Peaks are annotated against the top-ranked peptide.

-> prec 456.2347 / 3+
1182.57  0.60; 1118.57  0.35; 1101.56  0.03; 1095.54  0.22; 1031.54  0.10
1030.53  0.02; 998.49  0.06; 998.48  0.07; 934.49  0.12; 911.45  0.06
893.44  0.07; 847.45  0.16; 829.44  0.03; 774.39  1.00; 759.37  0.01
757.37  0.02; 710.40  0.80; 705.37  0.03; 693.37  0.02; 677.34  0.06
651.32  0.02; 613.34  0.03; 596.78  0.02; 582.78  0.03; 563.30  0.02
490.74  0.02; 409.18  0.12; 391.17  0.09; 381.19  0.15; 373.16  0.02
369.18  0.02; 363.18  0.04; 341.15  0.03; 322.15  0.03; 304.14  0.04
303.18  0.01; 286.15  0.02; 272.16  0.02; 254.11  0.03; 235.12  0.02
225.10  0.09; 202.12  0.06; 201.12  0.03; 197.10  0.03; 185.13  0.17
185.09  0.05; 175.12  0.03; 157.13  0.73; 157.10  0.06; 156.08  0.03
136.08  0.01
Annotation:
157.10  internal SP-CO
157.13  a2
175.12  y1
185.09  internal SP
185.13  b2
197.10  internal SH-CO
201.12  internal IS
225.10  internal SH
235.12  internal HP
272.16  b3
286.15  y2-NH3
303.18  y2
304.14  internal PSH-H2O
322.15  internal PSH
409.18  internal SPSH
490.74  y8-H2O^2+
563.30  y4
582.78  y10-H2O^2+
613.34  y5-CH4SO
677.34  y5
710.40  y6-CH4SO
757.37  y6-NH3
774.39  y6
847.45  y7-CH4SO
911.45  y7
934.49  y8-CH4SO
998.49  y8
1031.54  y9-CH4SO
1095.54  y9
1118.57  y10-CH4SO
1182.57  y10
Potential peptides:
  AISPSHPNIM(+15.99)QR (0.99)
Mass error: -0.0 ppm | Explained intensity: 86% | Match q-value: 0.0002 | Species: Trichoplusia ni | Precursor neutral mass: 1365.682 Da | Residues whose order the peaks leave open: A1-I2, I9-M10

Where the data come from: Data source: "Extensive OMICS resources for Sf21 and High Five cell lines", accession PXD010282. The study covers Spodoptera frugiperda and Trichoplusia ni. Enzymatic digestion was performed using trypsin. Where isotope peaks gave a fragment's charge, it was converted to its singly charged m/z.